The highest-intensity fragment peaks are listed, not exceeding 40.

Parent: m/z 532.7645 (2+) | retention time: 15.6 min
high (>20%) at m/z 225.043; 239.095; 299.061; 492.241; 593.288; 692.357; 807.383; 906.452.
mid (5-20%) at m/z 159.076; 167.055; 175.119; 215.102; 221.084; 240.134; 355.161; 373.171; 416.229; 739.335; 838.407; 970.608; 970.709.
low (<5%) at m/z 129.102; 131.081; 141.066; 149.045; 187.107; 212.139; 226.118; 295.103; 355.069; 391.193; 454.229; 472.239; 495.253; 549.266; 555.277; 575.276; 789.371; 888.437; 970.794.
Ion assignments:
- y1, 175.119
- y3, 391.193
- y4, 492.241
- y5, 593.288
- y6, 692.357
- y7, 807.383
- y8, 906.452
- b2, 159.076
- b4, 373.171
- b5, 472.239
- y5-H2O, 575.276
- y7-H2O, 789.371
- y8-H2O, 888.437
- y9-H2O++, 495.253
- b2-H2O, 141.066
- b3-H2O, 240.134
- b4-H2O, 355.161
- b5-H2O, 454.229
- b6-H2O, 555.277
- a2, 131.081
- VD-CO internal, 187.107
- VD internal, 215.102
Best hit: GTVDVTTSER
Confidence: 99%
Alternative assignments: none found
PTMs: none | Chemical formula: C42H73N13O19 | Monoisotopic mass: 1063.5146 Da | Matched intensity: 67% | Observed mass: 1063.514 Da | Residues the ladder does not order: G1-T2, S8-E9

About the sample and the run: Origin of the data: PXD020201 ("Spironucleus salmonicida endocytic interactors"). Sampled organism(s): Spironucleus salmonicida. Sample details: extract: native anti-HA co-immunoprecipitation eluate. The peptides come from proteins digested with trypsin. Acquired on Orbitrap Fusion Lumos.